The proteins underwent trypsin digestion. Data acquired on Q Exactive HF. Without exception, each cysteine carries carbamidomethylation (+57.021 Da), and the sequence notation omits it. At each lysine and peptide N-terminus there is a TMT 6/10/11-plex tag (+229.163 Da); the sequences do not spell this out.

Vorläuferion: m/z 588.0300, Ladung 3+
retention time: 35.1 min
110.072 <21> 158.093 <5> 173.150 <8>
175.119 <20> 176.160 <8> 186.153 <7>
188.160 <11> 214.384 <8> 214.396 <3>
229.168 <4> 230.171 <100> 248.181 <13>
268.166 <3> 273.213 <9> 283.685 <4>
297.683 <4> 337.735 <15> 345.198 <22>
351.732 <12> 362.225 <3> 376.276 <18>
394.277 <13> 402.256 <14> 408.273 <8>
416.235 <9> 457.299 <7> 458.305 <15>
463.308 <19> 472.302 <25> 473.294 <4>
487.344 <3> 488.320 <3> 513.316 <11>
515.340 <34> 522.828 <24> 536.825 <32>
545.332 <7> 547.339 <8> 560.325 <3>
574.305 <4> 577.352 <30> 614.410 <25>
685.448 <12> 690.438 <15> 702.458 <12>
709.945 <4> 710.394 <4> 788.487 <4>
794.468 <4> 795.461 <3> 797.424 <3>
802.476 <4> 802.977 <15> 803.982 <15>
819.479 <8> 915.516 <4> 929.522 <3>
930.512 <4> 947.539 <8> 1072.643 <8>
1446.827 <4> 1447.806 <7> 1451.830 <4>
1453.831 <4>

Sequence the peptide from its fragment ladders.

Precursor m/z 588.0300, charge 3+, neutral mass 1761.068 Da.

y ions: C-terminus first, starting mass water plus a proton (19.018):
y1 376.276: +357.258 = K(+229.16)
y2 463.308: +87.032 = S
y3 577.352: +114.044 = N
y4 690.438: +113.086 = L/I
y5 819.479: +129.041 = E
y6 947.539: +128.060 = Q
Taking the last y ion from MH+ leaves 814.54 = residues not identified by this step

b series, read from the N-terminus, beginning at a proton (1.007):
b1 345.198: +344.191 = D with the terminal +229.16
b2 702.458: +357.260 = K(+229.16)
b 1072.643: +370.185 = residues not identified by this step

Given the precursor mass, the b ion at 702.458 and the y ion at 947.539 break bonds that are 113.09 apart: L/I

The sequence assigned to this spectrum is DKIQEINSK, and its computed mass is 1761.060 Da. The ladders do not distinguish L from I.

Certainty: 99%
Explained peaks: [(230.17, "tag ion"), (536.83, "b5++"), (577.35, "y3"), (472.30, "b4++"), (345.20, "b1"), (463.31, "y2"), (376.28, "y1"), (690.44, "y4"), (351.73, "b2++"), (702.46, "b2"), (408.27, "b3++"), (947.54, "y6"), (819.48, "y5"), (1072.64, "b5"), (930.51, "y6-NH3"), (560.33, "y3-NH3"), (929.52, "y6-H2O")]